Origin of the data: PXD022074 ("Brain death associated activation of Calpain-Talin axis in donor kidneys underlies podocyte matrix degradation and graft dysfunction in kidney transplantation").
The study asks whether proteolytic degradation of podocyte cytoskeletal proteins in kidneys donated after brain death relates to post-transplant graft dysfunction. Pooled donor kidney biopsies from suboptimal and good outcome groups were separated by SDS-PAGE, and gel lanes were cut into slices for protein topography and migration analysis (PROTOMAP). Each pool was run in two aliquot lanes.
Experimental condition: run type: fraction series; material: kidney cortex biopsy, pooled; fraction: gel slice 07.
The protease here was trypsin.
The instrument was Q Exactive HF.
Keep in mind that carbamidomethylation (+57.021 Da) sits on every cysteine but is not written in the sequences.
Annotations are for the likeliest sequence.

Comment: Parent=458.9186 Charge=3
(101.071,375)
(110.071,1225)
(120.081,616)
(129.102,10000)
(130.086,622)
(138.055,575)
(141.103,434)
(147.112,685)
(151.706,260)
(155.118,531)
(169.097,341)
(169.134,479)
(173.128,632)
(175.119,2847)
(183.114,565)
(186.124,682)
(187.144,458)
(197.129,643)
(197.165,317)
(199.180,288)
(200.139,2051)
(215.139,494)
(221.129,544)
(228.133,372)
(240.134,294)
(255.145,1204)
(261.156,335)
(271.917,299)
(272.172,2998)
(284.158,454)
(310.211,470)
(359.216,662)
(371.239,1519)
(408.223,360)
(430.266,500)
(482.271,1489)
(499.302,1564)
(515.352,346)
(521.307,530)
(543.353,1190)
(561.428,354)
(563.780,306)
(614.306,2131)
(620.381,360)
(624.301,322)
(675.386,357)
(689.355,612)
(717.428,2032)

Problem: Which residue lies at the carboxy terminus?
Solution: R (arginine).

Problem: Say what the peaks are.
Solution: 175.119 y1 | 272.172 y2 | 371.239 y3 | 186.124 y3++ | 499.302 y4 | 430.266 b4 | 543.353 b5 | 255.145 y2-NH3 | 482.271 y4-NH3 | 515.352 a5 | 101.071 imm Q

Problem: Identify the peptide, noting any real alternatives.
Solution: KTTVLAM[+15.9949]DQVPR
Probability correct: 99%
Further peaks fit a co-eluting peptide: KAPVLFNK [z=2] - 147.112 y1 | 200.139 b2 | 261.156 y2 | 408.223 y3 | 521.307 y4 | 620.381 y5 | 717.428 y6